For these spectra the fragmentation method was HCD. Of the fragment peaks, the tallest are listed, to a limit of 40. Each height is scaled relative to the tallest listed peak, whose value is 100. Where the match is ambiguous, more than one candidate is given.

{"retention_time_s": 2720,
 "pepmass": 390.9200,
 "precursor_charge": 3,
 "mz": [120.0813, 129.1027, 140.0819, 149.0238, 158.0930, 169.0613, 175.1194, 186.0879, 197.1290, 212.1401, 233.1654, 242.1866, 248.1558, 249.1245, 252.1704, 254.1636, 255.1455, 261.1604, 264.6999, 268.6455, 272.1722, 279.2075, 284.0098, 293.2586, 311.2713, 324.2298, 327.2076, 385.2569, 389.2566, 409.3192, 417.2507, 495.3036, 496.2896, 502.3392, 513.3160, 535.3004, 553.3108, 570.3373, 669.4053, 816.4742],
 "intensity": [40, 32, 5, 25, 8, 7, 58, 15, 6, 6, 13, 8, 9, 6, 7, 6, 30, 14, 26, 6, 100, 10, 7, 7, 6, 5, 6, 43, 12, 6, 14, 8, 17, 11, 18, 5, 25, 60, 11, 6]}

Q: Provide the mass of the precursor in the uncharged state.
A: The expression (m/z − 1.00728) × 3 evaluates to 1169.738 Da.

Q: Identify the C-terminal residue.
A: Arginine (R)

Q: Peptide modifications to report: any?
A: No, none to report.

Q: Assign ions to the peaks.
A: 175.1194 = y1 | 272.1722 = y2 | 385.2569 = y3 | 513.3160 = y4 | 570.3373 = y5 | 669.4053 = y6 | 816.4742 = y7 | 242.1866 = b2 | 502.3392 = b4 | 158.0930 = y1-NH3 | 254.1636 = y2-H2O | 255.1455 = y2-NH3 | 495.3036 = y4-H2O | 496.2896 = y4-NH3 | 553.3108 = y5-NH3 | 186.0879 = int GQ | 233.1654 = int LF-CO | 261.1604 = int LF | 389.2566 = int KLF | 417.2507 = int LFVG | 120.0813 = imm F

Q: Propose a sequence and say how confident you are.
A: IKLFVGQIPR
P(correct): 90%

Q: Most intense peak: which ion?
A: The m/z 272.1722 peak is y2, meaning the last 2 residues (PR), charge 1+.